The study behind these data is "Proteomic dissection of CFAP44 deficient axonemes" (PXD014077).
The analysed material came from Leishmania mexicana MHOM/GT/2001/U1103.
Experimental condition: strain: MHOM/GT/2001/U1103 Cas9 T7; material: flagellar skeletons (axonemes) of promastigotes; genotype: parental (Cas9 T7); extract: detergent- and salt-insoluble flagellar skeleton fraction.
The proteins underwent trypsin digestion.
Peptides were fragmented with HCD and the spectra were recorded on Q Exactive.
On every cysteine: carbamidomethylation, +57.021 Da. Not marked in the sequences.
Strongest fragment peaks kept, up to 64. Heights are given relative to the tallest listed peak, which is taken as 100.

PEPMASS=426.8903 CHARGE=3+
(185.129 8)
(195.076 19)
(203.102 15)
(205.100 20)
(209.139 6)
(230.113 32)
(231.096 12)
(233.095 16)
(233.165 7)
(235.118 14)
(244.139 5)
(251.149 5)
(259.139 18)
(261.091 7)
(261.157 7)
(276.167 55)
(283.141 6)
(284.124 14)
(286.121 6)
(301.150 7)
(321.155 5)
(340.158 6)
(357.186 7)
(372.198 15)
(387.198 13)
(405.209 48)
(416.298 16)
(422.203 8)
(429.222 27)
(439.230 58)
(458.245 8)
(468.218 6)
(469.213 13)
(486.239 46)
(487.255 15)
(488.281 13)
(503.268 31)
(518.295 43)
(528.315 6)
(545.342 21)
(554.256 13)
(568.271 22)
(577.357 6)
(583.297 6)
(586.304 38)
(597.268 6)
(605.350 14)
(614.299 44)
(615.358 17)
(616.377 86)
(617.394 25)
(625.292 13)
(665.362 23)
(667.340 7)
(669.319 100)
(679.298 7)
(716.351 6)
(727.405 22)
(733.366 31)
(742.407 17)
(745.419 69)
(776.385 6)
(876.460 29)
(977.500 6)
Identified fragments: y2 +TR 276.167, y3 +E 405.209, y4 +I 518.295, y5 +F 665.362, b2 +RS 244.139, b3 +Q 372.198, b4 +G 429.222, b5 +G 486.239, b6 +Q 614.299, y2-NH3 259.139, y3-H2O 387.198, y6-NH3 776.385, b5-NH3 469.213, b6-NH3 597.268, a5 458.245, a6 586.304
First choice: RSQGGQFIETR (near certain, 99%)
PTMs: none | Formula: C53H87N19O18 | Precursor mass error: +1.1 ppm | Cleavages seen: 8 of 10 | Precursor neutral mass: 1277.649 Da